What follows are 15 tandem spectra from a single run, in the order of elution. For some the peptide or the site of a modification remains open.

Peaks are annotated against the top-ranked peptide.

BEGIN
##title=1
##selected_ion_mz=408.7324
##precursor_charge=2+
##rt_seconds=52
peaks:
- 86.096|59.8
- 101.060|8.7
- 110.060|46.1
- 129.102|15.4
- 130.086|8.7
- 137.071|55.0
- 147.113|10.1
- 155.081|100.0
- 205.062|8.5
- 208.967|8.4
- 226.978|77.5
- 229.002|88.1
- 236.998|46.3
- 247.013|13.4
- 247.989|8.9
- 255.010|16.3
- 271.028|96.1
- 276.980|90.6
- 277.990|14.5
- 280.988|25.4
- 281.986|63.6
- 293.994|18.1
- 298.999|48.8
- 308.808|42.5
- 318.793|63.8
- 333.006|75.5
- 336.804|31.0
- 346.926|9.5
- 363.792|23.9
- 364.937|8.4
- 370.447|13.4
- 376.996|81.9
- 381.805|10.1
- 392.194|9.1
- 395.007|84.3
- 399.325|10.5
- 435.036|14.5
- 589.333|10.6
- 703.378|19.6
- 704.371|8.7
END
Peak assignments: y1 = 147.113, y5 = 589.333, y6 = 703.378, y1-H2O = 129.102, y1-NH3 = 130.086, imm(L/I) = 86.096
Top hit: LND[Carbamidomethyl]KAAK
Est. probability: 25%
Also possible: LNDK[Carbamidomethyl]AAK - 15%
Precursor neutral mass: 815.450 Da

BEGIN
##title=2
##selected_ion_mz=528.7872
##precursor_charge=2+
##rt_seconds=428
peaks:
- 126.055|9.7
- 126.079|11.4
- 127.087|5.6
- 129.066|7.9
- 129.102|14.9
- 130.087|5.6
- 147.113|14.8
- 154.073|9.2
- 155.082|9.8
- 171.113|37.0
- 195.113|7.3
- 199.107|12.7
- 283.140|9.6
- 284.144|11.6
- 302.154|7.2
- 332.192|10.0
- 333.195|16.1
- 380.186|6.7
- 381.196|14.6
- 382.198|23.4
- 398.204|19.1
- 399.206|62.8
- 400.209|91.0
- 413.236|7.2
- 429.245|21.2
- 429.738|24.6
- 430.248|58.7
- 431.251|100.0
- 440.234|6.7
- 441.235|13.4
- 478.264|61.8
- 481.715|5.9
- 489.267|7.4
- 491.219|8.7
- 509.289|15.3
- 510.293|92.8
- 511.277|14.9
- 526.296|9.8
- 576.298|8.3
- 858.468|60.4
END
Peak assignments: y1 = 147.113, y5 = 489.267, y6 = 576.298, y8 = 858.468, y8 2+ = 429.738, y9 2+ = 478.264, b2 = 199.107, y1-H2O = 129.102, y1-NH3 = 130.087, a2 = 171.113
Top hit: TPPK[Carbamidomethyl]SPSSAK
Est. probability: 75%
Precursor neutral mass: 1055.560 Da

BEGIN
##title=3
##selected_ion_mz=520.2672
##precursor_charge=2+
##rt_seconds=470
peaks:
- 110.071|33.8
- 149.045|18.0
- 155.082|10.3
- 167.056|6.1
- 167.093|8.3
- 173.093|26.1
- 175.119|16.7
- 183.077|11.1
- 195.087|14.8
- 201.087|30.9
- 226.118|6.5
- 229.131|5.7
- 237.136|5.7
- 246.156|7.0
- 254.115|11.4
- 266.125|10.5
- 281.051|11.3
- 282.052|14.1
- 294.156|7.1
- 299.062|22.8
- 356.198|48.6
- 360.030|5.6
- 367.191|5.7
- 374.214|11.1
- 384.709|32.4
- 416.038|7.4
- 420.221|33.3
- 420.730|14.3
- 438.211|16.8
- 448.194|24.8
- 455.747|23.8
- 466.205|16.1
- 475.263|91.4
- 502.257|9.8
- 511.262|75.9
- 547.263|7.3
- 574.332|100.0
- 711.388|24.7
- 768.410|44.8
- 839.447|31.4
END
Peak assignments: y1 = 175.119, y2 = 246.156, y3 = 374.214, y4 = 475.263, y5 = 574.332, y6 = 711.388, y6 2+ = 356.198, y7 = 768.410, y7 2+ = 384.709, y8 = 839.447, y9 2+ = 455.747, b2 = 201.087, b5 = 466.205, y2-NH3 = 229.131, b2-H2O = 183.077, b3-H2O = 254.115, b5-H2O = 448.194, b6-H2O = 547.263, a2 = 173.093, a5 = 438.211, parent-H2O 2+ = 511.262, internal GH-CO = 167.093, internal GH = 195.087, internal HV = 237.136, internal AGH = 266.125, internal GHV = 294.156, imm(H) = 110.071
Top hit: EAAGHVTQAR
Est. probability: 99%
Error: -0.8 ppm
Precursor neutral mass: 1038.520 Da
Order not fixed by the main ion series: none

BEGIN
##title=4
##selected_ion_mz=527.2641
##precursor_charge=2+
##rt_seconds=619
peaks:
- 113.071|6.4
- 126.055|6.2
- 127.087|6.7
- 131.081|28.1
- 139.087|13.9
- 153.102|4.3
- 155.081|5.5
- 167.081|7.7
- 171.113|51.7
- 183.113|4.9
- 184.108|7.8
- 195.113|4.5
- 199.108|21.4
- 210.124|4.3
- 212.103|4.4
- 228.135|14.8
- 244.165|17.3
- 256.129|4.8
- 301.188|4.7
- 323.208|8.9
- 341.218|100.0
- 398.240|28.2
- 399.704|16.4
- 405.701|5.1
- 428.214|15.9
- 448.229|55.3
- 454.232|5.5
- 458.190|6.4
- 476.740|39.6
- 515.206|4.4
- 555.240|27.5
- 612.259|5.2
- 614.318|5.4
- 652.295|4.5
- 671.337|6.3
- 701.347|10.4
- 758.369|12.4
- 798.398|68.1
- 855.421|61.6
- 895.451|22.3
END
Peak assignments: y2 = 244.165, y3 = 341.218, y6 = 671.337, y7 = 758.369, y8 = 855.421, y8 2+ = 428.214, y9 2+ = 476.740, b2 = 199.108, y3-H2O = 323.208, a2 = 171.113, internal PP = 195.113, internal PSSGE[Carbamidomethyl] = 515.206, internal PPSSGE[Carbamidomethyl] = 612.259
Top hit: TPPSSGE[Carbamidomethyl]PPK
Est. probability: 40%
Also possible: [Carbamidomethyl]-TPPSSGEPPK - 40%
Source protein: Microtubule-associated protein tau (MAPT, P10636)
Precursor neutral mass: 1052.514 Da

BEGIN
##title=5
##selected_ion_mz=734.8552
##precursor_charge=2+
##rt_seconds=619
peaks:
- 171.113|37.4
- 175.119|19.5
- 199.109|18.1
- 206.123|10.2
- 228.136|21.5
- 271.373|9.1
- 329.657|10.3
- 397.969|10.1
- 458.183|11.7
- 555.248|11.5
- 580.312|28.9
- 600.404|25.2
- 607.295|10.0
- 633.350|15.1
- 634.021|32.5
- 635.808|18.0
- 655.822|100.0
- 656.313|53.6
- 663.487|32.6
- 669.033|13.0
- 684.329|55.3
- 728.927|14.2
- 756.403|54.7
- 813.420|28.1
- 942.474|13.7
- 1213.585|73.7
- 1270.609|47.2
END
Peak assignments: y1 = 175.119, y7 = 756.403, y8 = 942.474, y12 = 1270.609, y12 2+ = 635.808, y13 2+ = 684.329, b2 = 199.109, a2 = 171.113
Top hit: TPPSSGE[Carbamidomethyl]PPKSGDR
Est. probability: 25%
Precursor neutral mass: 1467.696 Da

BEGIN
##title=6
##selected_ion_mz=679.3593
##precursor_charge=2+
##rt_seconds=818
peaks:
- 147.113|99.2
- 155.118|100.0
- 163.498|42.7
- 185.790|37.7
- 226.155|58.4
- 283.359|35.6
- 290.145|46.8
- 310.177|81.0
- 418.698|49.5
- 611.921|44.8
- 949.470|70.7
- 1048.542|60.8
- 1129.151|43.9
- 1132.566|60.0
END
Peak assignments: y1 = 147.113, y2 = 310.177, y10 = 1132.566, b2 = 226.155, b8 2+ = 418.698, b9 = 949.470, b10 = 1048.542
Top hit: [Delta:H(2)C(2)]-AKTDHGAEIVYK
Est. probability: 35%
Precursor neutral mass: 1356.704 Da

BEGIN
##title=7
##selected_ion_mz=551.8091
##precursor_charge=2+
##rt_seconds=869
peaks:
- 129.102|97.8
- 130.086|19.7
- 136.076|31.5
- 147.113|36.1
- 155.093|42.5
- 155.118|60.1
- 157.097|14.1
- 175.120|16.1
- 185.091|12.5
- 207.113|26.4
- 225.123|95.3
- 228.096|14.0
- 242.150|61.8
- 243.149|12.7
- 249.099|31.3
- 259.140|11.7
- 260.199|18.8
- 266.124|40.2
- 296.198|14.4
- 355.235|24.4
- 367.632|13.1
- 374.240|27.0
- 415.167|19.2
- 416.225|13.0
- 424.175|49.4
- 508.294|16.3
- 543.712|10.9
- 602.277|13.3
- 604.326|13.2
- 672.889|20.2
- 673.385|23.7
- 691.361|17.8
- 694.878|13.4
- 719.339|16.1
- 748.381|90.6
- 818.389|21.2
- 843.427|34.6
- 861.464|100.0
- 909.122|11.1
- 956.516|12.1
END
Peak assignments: y1 = 147.113, y2 = 260.199, y3 = 374.240, y5 = 604.326, y6 = 691.361, y7 = 748.381, y8 = 861.464, b2 = 242.150, b3 = 355.235, b8 = 843.427, b9 = 956.516, y1-H2O = 129.102, y1-NH3 = 130.086, b2-NH3 = 225.123
Top hit: [Delta:H(2)C(2)]-SKIGSTENLK
Est. probability: 85%
Error: +0.6 ppm
Source protein: Microtubule-associated protein tau (MAPT, P10636)
Precursor neutral mass: 1101.604 Da
Order not fixed by the main ion series: S1-K2, T6-E7

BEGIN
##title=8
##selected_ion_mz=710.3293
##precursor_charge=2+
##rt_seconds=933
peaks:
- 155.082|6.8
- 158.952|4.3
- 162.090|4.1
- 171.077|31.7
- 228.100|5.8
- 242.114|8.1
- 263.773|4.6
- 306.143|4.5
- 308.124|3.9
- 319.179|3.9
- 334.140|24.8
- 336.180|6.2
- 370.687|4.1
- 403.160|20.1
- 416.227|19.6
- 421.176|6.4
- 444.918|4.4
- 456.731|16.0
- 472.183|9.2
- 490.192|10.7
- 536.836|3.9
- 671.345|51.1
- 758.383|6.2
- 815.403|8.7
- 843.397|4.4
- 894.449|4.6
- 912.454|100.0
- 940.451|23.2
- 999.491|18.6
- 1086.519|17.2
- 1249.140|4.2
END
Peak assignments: y4 = 416.227, y7 = 671.345, y7 2+ = 336.180, y8 = 758.383, y9 = 815.403, y10 = 912.454, y10 2+ = 456.731, y11 = 999.491, y12 = 1086.519, b2 = 171.077, b3 = 334.140, b4 = 421.176, y8-H2O 2+ = 370.687, y10-H2O = 894.449, b4-H2O = 403.160, b5-H2O = 490.192, a3 = 306.143, internal PG = 155.082, internal SPG = 242.114, internal GYS = 308.124
Top hit: [Delta:H(2)C(2)]-SGYSSPGSPGTPGSR
Est. probability: 85%
Error: +1.0 ppm
Source protein: Microtubule-associated protein tau (MAPT, P10636)
Precursor neutral mass: 1418.644 Da
Order not fixed by the main ion series: S1-G2, P9-T11, P12-R15

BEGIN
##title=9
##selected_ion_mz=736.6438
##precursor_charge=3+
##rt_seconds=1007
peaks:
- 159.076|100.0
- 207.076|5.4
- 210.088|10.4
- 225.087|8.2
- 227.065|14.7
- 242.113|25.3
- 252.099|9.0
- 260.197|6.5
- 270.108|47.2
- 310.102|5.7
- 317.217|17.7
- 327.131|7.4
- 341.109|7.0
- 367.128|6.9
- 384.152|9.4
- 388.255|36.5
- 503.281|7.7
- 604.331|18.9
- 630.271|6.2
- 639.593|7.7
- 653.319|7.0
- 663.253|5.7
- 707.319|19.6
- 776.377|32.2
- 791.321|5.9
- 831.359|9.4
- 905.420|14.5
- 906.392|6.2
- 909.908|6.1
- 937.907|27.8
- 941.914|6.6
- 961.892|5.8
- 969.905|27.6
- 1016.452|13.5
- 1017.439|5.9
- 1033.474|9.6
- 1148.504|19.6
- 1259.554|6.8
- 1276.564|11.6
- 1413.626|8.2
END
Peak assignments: y2 = 260.197, y3 = 317.217, y4 = 388.255, y5 = 503.281, y6 = 604.331, y8 = 776.377, y9 = 905.420, y10 = 1033.474, y11 = 1148.504, y12 = 1276.564, y13 = 1413.626, y13 2+ = 707.319, y15 2+ = 831.359, y18 2+ = 969.905, b2 = 270.108, b3 = 327.131, b4 = 384.152, y10-NH3 = 1016.452, y12-NH3 = 1259.554, y12-NH3 2+ = 630.271, y18-CH4SO 2+ = 937.907, b2-H2O = 252.099, b3-NH3 = 310.102, b4-NH3 = 367.128, a2 = 242.113
Top hit: [Delta:H(2)C(2)]-DQGGYTM[Oxidation]HQDQEGDTDAGLK
Est. probability: 85%
Error: +1.0 ppm
Source protein: Microtubule-associated protein tau (MAPT, P10636)
Precursor neutral mass: 2206.910 Da
Order not fixed by the main ion series: D1-Q2, T6-M7, G13-D14, L19-K20

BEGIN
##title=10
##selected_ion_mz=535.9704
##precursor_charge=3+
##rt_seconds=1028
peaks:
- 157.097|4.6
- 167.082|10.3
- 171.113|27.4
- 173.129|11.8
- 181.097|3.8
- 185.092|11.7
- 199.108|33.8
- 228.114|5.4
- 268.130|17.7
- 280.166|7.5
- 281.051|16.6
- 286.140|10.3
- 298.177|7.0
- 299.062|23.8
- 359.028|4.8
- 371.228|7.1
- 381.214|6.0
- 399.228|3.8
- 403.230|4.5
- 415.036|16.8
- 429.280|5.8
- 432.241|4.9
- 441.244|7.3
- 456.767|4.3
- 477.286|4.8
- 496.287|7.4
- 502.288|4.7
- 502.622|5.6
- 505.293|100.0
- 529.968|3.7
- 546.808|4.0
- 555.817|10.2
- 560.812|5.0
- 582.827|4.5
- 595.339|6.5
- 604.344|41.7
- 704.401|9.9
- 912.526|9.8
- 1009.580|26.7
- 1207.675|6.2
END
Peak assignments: y3 = 429.280, y7 = 912.526, y7 2+ = 456.767, y8 = 1009.580, y8 2+ = 505.293, y9 2+ = 555.817, y10 = 1207.675, y10 2+ = 604.344, y12 2+ = 704.401, y13 3+ = 502.288, b2 = 199.108, b3 = 286.140, b4 = 399.228, y8-H2O 2+ = 496.287, y9-H2O 2+ = 546.808, y10-H2O 2+ = 595.339, b2-H2O = 181.097, b3-H2O = 268.130, b4-H2O = 381.214, a2 = 171.113, a4 = 371.228, parent-H2O 3+ = 529.968, internal PS-CO = 157.097, internal PS-H2O = 167.082, internal PS = 185.092, internal PSL-H2O = 280.166, internal PSL = 298.177, y13 3+ isotope = 502.622
Top hit: TPSLPTPPTREPK[Carbamidomethyl]K
Est. probability: 65%
Also possible: TPSLPTPPTREPKK[Carbamidomethyl] - 5%
Precursor neutral mass: 1604.889 Da

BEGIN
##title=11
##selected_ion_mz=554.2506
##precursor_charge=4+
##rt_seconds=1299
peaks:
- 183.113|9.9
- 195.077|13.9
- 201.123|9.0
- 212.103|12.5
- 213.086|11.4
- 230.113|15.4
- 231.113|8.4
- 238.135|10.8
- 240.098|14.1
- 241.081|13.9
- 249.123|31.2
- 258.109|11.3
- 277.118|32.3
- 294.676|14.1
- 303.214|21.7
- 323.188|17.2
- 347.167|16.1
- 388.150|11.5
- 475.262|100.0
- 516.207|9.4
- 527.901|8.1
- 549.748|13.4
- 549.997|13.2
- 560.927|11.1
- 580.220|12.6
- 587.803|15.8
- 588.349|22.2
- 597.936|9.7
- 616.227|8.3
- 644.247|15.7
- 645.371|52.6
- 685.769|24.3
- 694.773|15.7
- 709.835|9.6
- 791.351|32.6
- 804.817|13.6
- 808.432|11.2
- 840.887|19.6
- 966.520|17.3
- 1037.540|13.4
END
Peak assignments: y2 = 303.214, y4 = 475.262, y4 2+ = 238.135, y5 = 588.349, y5 2+ = 294.676, y6 = 645.371, y6 2+ = 323.188, y7 = 808.432, y10 = 1037.540, y11 2+ = 587.803, y13 2+ = 709.835, y14 2+ = 791.351, y14 3+ = 527.901, y15 2+ = 840.887, y15 3+ = 560.927, b2 = 258.109, b2-H2O = 240.098, b2-NH3 = 241.081, b3-NH3 = 388.150, b4-H2O = 516.207, b9-H2O 2+ = 580.220, b10-NH3 2+ = 616.227, b11-H2O 2+ = 644.247, b12-H2O 2+ = 694.773, b14-H2O 2+ = 804.817, a2 = 230.113, parent-H2O 4+ = 549.748, parent-NH3 4+ = 549.997, internal EF-CO = 249.123, internal EF = 277.118
Top hit: QEFEVM[Dioxidation]EDHAGTYGLGDRK
Est. probability: 90%
Error: +1.7 ppm
Source protein: Microtubule-associated protein tau (MAPT, P10636)
Precursor neutral mass: 2212.973 Da
Order not fixed by the main ion series: Q1-E2, F3-E4, E7-D8, A10-T12, G16-D17, R18-K19

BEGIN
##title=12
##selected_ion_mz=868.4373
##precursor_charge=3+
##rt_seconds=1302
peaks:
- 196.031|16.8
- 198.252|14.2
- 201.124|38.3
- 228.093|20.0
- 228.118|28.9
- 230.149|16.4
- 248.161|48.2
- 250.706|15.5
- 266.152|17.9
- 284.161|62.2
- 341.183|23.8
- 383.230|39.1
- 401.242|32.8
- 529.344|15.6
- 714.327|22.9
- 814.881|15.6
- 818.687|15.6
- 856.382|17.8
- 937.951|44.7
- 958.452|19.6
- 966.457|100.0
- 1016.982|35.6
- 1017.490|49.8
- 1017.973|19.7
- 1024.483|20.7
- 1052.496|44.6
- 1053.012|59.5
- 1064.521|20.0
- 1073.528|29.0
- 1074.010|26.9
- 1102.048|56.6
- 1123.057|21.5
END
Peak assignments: y2 = 248.161, y6 = 714.327, y17 2+ = 966.457, y18 2+ = 1016.982, y19 2+ = 1052.496, y20 2+ = 1102.048, b2 = 201.124, b4 = 401.242, y2-H2O = 230.149, b3-H2O = 284.161, b4-H2O = 383.230, y18 2+ isotope = 1017.490
Top hit: VTTVVATPGQGPD[Carbamidomethyl]RPQEVSYTDTK
Est. probability: 20%
Also possible: VTTVVATPGQGPDRPQE[Carbamidomethyl]VSYTDTK - 15%
Precursor neutral mass: 2602.290 Da

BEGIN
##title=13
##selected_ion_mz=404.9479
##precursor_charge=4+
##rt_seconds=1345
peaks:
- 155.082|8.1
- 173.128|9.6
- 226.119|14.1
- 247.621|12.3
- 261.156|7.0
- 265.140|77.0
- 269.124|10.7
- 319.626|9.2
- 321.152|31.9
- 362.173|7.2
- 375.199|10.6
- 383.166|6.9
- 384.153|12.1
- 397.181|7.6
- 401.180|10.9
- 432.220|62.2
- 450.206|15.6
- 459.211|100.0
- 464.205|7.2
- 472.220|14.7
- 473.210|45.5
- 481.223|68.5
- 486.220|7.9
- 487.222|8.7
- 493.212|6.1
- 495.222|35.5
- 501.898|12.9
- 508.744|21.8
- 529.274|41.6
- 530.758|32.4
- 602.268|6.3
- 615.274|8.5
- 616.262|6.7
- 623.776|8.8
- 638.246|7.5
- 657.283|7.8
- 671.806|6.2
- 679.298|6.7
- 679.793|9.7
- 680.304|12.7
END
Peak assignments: y2 = 261.156, y4 = 375.199, y5 = 432.220, y6 = 529.274, y6 2+ = 265.140, y12 2+ = 623.776, y15 3+ = 501.898, b6 = 638.246, b9 2+ = 495.222, y13-NH3 2+ = 671.806, b9-H2O 2+ = 486.220, internal PGGG = 269.124, internal PGGGN = 383.166
Top hit: IGSLDNITHVPGGGNK plus a calcium ion in place of two protons (+37.947 Da), site not determined
Est. probability: 90%
Source protein: Microtubule-associated protein tau (MAPT, P10636)
Precursor neutral mass: 1615.762 Da

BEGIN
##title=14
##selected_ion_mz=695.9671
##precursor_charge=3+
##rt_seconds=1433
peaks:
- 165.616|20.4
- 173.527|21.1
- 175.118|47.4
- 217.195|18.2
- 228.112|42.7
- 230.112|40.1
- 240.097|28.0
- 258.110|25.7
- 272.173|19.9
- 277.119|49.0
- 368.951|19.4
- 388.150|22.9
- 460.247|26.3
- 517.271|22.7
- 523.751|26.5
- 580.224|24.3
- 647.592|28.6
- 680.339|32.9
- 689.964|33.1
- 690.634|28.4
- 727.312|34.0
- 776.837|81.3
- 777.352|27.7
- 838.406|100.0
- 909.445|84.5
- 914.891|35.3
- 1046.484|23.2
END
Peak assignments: y1 = 175.118, y4 = 460.247, y5 = 517.271, y6 = 680.339, y8 = 838.406, y9 = 909.445, y10 = 1046.484, y10 2+ = 523.751, y13 2+ = 727.312, y14 2+ = 776.837, y16 2+ = 914.891, b2 = 258.110, b2-H2O = 240.097, b3-NH3 = 388.150, b9-H2O 2+ = 580.224, a2 = 230.112, parent-H2O 3+ = 689.964, internal EF = 277.119
Top hit: QEFEVM[Dioxidation]EDHAGTYGLGDR
Est. probability: 85%
Error: +2.4 ppm
Source protein: Microtubule-associated protein tau (MAPT, P10636)
Precursor neutral mass: 2084.879 Da
Order not fixed by the main ion series: Q1-E2, F3-E4, M6-D8, G11-T12, L15-D17

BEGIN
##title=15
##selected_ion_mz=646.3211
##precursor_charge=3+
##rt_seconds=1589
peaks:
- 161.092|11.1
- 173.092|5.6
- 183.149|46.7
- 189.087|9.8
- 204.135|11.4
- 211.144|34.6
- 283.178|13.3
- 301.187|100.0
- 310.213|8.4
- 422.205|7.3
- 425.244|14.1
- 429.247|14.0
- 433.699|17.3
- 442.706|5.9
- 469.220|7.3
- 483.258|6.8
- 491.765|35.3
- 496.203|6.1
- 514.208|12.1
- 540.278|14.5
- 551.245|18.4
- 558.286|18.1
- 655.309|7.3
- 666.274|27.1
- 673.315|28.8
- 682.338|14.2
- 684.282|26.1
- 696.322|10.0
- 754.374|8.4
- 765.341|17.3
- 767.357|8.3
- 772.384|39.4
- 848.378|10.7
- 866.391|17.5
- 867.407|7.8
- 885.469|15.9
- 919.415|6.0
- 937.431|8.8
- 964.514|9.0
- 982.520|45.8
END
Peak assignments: y2 = 204.135, y3 = 301.187, y5 = 429.247, y6 = 558.286, y7 = 673.315, y8 = 772.384, y9 = 885.469, y10 = 982.520, y10 2+ = 491.765, b2 = 189.087, b7 = 684.282, y3-H2O = 283.178, y6-H2O = 540.278, y7-H2O = 655.309, y8-H2O = 754.374, y10-H2O = 964.514, b5-H2O = 422.205, b6-H2O = 551.245, b7-H2O = 666.274, b8-H2O = 765.341, b9-H2O = 866.391, b10-H2O = 937.431, a2 = 161.092, internal TA = 173.092, internal PL-CO = 183.149, internal PL = 211.144, internal PLV = 310.213, internal PT[Dehydrated]AED = 496.203
Top hit: STPT[Dehydrated]AEDVTAPLVDEGAPGK
Est. probability: 60%
Also possible: S[Dehydrated]TPTAEDVTAPLVDEGAPGK - 10%; STPTAE[Dehydrated]DVTAPLVDEGAPGK - 5%; ST[Dehydrated]PTAEDVTAPLVDEGAPGK - 5%
Source protein: Microtubule-associated protein tau (MAPT, P10636)
Precursor neutral mass: 1935.941 Da

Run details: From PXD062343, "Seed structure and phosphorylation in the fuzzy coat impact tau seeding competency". The sample was sourced from Homo sapiens. The study asks how tau filament core structure and phosphorylation of the disordered fuzzy coat affect tau seeding in primary neurons and mice. For the proteomics part, tau was phosphorylated in vitro with single kinases (CK1 delta, GSK3 beta, SAPK4) or a combination of all three. Excised gel bands were analysed by LC-MS/MS to map phosphorylation sites against untreated tau, with one run per treatment. In vitro kinase reaction (2.5 h, 30 °C); SDS-PAGE band excised, reduced, alkylated, in-gel trypsin digest; nano C18 LC (30 min gradient) on Orbitrap Exploris 480, DDA with HCD; phosphosite search with Proteome Discoverer. Conditions of this sample: treatment: GSK3 beta kinase. Cleavage enzyme: trypsin. Note that the data were acquired on Orbitrap Exploris 480 with HCD fragmentation.